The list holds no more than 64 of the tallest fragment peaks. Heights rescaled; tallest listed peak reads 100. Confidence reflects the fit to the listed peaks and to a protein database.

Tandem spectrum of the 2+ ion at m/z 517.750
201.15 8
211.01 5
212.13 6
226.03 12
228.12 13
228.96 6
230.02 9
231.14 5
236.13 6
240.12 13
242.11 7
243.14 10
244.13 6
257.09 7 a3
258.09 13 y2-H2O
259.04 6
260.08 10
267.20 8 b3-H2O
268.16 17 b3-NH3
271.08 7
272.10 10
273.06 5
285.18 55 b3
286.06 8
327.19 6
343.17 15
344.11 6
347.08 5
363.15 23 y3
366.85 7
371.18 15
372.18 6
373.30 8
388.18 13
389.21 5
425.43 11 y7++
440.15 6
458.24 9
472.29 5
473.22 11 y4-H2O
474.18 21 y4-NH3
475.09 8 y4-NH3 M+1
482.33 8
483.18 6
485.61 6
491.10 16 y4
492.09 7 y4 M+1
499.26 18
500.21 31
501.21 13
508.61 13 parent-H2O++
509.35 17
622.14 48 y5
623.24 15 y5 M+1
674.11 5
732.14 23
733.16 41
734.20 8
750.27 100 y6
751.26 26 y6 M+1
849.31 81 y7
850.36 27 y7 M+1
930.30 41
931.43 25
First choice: NAVQMQSEK (prob. 99%)
Modifications: none | Formula: C41H71N13O16S | Calculated monoisotopic mass: 1033.4862 Da | Intensity explained: 50% | From protein: Stage III sporulation protein AH (spoIIIAH, P49785) | Location: 31-39 | Observed mass: 1033.485 Da | Order not fixed by the main ion series: N1-A2, S7-K9

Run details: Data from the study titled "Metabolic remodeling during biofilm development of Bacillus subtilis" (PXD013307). The biological source of the sample is Bacillus subtilis subsp. subtilis NCIB 3610 = ATCC 6051 = DSM 10. Cell pellets lysed in 6 M guanidine HCl with heating, methanol precipitation, reduction/alkylation (TCEP/CAA) in urea, overnight trypsin digestion, Strata-X desalting; peptides analysed by nanoLC-MS/MS on Orbitrap instruments. Experimental condition: strain: NCIB 3610; material: pellicle biofilm cells; time: 28 h. The proteins were cleaved with trypsin. Peptides were fragmented with HCD. Low-resolution MS/MS; allow 0.5 m/z on fragment masses.